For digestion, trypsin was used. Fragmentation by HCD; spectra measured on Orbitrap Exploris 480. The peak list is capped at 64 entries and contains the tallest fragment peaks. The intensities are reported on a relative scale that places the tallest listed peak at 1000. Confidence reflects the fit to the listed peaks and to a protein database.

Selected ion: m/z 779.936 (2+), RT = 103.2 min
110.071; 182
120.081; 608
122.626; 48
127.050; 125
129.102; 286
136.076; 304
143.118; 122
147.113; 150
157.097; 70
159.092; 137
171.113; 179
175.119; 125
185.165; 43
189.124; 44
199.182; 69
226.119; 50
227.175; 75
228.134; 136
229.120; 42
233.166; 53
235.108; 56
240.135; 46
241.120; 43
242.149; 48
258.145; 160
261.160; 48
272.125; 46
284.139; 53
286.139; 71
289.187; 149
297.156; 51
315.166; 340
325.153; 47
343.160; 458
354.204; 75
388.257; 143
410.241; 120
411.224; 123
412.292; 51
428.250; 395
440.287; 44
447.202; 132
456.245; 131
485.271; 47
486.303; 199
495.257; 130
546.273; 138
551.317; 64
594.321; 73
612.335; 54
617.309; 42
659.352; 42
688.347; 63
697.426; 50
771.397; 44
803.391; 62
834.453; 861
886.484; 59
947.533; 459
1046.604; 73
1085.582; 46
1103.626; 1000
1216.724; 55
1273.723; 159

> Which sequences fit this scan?
N[+0.9840]GLGIGVLPWYVAAK (98%)

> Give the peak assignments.
1103.626 y10
834.453 y7
947.533 y8
343.160 b4
428.250 a5
315.166 a4
136.076 imm(Y)
129.102 y1-H2O
171.113 GL internal
258.145 a3
1273.723 y12
147.113 y1
289.187 y3
388.257 y4
546.273 PWYV internal
159.092 imm(W)
228.134 GLG internal
447.202 PWY internal
456.245 b5
495.257 b6-H2O
143.118 GL-CO internal
594.321 b7-H2O
1046.604 y9
286.139 b3
157.097 GV internal
551.317 y5
688.347 PWYVAA internal
612.335 b7
284.139 PW internal
242.149 VAA internal
325.153 b4-H2O
617.309 PWYVA internal

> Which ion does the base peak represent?
The signal at m/z 1103.626 corresponds to y10, namely the last 10 residues (GVLPWYVAAK), charge 1+.